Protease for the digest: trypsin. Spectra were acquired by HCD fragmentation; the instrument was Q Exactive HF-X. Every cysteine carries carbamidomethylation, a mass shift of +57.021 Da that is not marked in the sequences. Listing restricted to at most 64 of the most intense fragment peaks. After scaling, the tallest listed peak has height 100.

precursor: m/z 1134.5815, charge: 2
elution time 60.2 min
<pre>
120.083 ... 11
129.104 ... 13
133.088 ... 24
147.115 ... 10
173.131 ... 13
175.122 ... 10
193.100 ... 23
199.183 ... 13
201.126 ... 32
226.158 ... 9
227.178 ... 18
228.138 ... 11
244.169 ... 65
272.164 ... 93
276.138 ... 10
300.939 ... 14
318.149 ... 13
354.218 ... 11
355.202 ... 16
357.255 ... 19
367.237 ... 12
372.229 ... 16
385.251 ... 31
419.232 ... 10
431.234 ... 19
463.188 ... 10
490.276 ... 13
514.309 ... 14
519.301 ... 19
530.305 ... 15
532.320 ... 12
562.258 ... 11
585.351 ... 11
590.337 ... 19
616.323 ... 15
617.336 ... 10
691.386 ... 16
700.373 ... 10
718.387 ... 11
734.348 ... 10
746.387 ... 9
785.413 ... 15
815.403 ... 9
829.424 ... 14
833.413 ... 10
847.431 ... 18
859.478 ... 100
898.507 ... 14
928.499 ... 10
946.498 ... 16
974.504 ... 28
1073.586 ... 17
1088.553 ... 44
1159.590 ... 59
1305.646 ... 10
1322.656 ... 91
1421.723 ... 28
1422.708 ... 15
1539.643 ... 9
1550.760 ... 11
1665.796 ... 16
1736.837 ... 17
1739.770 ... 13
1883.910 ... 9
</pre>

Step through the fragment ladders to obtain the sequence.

With a charge of 2+, the precursor at m/z 1134.5815 amounts to 2267.148 Da as a neutral molecule.

y ladder as read from the C-terminus, with water plus a proton (19.018) as the base:
y1 147.115: +128.097 = K
y2 244.169: +97.054 = P
y3 372.229: +128.060 = Q
y4 519.301: +147.072 = F
y5 590.337: +71.036 = A
y6 691.386: +101.049 = T
y8 859.478: +168.092 = a mass that would fit A + P
y9 974.504: +115.026 = D
y10 1088.553: +114.049 = N
y11 1159.590: +71.037 = A
y12 1322.656: +163.066 = Y
y13 1421.723: +99.067 = V
y14 1550.760: +129.037 = E
y15 1665.796: +115.036 = D
y16 1736.837: +71.041 = A
y17 1883.910: +147.073 = F
Difference between MH+ and the last y ion: 384.25 = a gap, not read here

Reading the b ions from the N-terminus, with a proton (1.007) as the start:
b2 201.126: +200.119 = a mass that would fit L/I + S, or T + V
b3 272.164: +71.038 = A
b4 385.251: +113.087 = L/I
b5 532.320: +147.069 = F
b ion 718.387: +186.067 = a mass that would fit W, or A + D, or E + G
b ion 847.431: +129.044 = E
b ion 946.498: +99.067 = V

The steps fix [gap 200.119]ALFADEVYAND[gap 168.092]TAFQPK, where a mass stands for residues that they leave open. Any L could be I.

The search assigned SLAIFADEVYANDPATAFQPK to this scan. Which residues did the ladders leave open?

200.119 = SL (calculated 200.116)
168.092 = PA (calculated 168.090)
Peptide mass: 2267.111 Da (calculated).

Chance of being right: 99%
Fragment assignments: 859.478 [y8], 272.164 [b3], 1322.656 [y12], 244.169 [y2], 1159.590 [y11], 1088.553 [y10], 201.126 [b2], 385.251 [b4], 974.504 [y9], 1421.723 [y13], 590.337 [y5], 519.301 [y4], 357.255 [a4], 847.431 [b8], 1736.837 [y16], 1665.796 [y15], 691.386 [y6], 372.229 [y3], 946.498 [b9], 355.202 [y3-NH3], 514.309 [b5-H2O], 829.424 [b8-H2O], 129.104 [y1-H2O], 173.131 [a2], 532.320 [b5], 367.237 [b4-H2O], 120.083 [imm F], 585.351 [b6-H2O], 354.218 [y3-H2O], 718.387 [b7], 1550.760 [y14], 928.499 [b9-H2O], 463.188 [internal FADE], 276.138 [internal FQ], 147.115 [y1], 700.373 [b7-H2O], 226.158 [y2-H2O], 1883.910 [y17]